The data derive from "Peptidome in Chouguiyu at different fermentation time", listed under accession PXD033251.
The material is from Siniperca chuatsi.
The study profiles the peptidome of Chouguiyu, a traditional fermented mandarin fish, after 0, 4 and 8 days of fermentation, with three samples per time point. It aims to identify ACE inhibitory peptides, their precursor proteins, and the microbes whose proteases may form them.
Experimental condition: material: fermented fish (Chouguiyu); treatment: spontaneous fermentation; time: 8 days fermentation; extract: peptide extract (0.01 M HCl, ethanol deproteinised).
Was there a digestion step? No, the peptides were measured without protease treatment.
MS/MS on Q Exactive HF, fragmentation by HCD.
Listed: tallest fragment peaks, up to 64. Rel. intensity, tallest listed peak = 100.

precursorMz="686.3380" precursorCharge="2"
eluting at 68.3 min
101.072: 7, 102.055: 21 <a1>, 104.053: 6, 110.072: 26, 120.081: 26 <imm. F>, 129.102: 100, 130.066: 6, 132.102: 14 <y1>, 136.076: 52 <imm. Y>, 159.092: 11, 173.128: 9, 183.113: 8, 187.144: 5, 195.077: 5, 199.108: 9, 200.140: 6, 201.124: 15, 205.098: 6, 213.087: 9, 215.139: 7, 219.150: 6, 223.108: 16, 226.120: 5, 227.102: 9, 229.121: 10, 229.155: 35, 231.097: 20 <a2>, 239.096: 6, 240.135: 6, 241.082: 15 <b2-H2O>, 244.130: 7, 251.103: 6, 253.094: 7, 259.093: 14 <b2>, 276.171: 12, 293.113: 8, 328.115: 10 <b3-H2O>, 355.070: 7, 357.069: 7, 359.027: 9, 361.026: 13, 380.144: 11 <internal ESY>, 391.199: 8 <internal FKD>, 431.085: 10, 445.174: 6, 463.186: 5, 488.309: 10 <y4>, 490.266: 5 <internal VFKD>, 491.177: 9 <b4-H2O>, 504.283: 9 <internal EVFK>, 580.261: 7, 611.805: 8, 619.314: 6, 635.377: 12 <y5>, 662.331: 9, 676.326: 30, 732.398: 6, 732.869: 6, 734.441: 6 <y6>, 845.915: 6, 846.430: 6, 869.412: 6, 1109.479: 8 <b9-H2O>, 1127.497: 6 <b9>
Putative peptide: EESYEVFKDLL (99%)
Mods: none
Theoretical neutral mass: 1370.6606 Da
Mass error: +0.6 ppm
Share of listed intensity explained: 33%
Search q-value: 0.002
From protein: creatine kinase (C7ASM1)
Location: 79-89
Precursor neutral mass: 1370.661 Da
Residues the ladder does not order: S3-E5, K8-D9